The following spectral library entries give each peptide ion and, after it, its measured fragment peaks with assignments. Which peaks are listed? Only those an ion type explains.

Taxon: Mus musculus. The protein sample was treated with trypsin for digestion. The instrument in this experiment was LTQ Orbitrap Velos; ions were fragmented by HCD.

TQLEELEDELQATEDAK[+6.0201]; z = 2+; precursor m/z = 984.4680
224.171[8] = y2
230.114[100] = b2
242.149[8] = internal-QL
243.134[12] = internal-LE
343.198[24] = b3
372.174[9] = internal-LEE
569.287[27] = y5
640.323[27] = y6
881.460[12] = y8
1125.541[12] = y10
1254.576[25] = y11
Estimated probability: 0.90